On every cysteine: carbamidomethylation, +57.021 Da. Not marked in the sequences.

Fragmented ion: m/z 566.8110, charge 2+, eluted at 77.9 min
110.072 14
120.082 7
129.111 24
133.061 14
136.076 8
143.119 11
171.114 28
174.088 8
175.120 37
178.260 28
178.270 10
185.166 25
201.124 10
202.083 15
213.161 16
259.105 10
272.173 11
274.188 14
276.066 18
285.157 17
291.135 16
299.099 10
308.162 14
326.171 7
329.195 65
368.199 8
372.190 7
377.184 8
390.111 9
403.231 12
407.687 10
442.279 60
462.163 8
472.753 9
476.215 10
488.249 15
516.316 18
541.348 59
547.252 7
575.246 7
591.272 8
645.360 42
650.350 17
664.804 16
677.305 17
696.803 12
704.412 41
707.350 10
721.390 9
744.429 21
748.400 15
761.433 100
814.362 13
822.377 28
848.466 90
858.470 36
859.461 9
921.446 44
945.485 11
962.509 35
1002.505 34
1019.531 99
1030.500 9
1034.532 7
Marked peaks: y1 +R (175.12); y2 +P (272.17); y3 +G (329.20); y4 +L (442.28); y5 +V (541.35); y6 +Y (704.41); y7 +G (761.43); y8 +S (848.47); y9 +N (962.51); y10 +G (1019.53); b2 +LG (171.11); b3 +N (285.16); b4 +S (372.19); y9-NH3 (945.49); y9-H2O^2+ (472.75); y10-NH3 (1002.51); b6-NH3 (575.25); a2 (143.12); NS-CO internal (174.09); VL-CO internal (185.17); NS internal (202.08); VL internal (213.16); GNS internal (259.11); imm. Y (136.08)
Top hit: LGNSGYVLGPR (prob. 0.99)
Modifications: none
Elemental formula: C50H81N15O15
Error: +3.3 ppm
Explained intensity: 57%
Backbone bonds with an ion: 10 of 10
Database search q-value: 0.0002
Neutral mass: 1131.607 Da
Order not fixed by the main ion series: none

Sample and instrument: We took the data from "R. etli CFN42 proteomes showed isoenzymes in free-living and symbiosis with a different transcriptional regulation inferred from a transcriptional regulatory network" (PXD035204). The sample was taken from Rhizobium etli CFN 42. Protease for the digest: trypsin. The fragmentation method was HCD, and the measurements were made on LTQ.